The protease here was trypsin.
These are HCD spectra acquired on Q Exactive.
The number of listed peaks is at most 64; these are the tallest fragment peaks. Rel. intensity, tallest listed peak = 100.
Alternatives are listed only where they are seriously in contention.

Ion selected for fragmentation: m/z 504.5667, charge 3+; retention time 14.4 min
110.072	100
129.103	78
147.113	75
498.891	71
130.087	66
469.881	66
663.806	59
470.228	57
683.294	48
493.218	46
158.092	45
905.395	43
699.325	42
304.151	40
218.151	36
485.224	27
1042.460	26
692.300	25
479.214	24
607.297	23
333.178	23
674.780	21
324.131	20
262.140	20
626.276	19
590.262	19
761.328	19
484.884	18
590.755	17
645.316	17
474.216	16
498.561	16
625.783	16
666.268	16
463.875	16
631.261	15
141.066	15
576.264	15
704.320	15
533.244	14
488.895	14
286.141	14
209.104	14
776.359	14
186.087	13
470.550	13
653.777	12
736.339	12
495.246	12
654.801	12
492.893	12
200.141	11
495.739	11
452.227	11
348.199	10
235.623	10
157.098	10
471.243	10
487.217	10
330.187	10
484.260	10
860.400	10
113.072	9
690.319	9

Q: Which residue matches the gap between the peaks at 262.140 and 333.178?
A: The two peaks differ by 71.038; this matches alanine (A), residue mass 71.037.

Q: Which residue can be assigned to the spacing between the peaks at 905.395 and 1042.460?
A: The spacing of 137.065 matches histidine (H), whose residue mass is 137.059.

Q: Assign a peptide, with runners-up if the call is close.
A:
  NAMRATMEHHADK (99%)

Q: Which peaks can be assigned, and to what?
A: 147.11 is y1 | 262.14 is y2 | 333.18 is y3 | 235.62 is y4++ | 607.30 is y5 | 304.15 is y5++ | 736.34 is y6 | 663.81 is y11++ | 699.33 is y12++ | 186.09 is b2 | 645.32 is b6 | 776.36 is b7 | 905.40 is b8 | 1042.46 is b9 | 590.26 is b10++ | 625.78 is b11++ | 683.29 is b12++ | 129.10 is y1-H2O | 130.09 is y1-NH3 | 452.23 is y4-H2O | 654.80 is y11-H2O++ | 690.32 is y12-H2O++ | 674.78 is b12-NH3++ | 158.09 is a2 | 498.56 is p-H2O+++ | 498.89 is p-NH3+++ | 209.10 is int. HA | 324.13 is int. HAD | 110.07 is immonium H

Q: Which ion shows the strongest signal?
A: That peak, m/z 110.072, is immonium H: the immonium ion of histidine.

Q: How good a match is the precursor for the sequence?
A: The m/z should be 504.5662 in theory, so the error is +0.9 ppm.

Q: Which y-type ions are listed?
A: y1, y2, y3, y4, y5, y6, y11 and y12.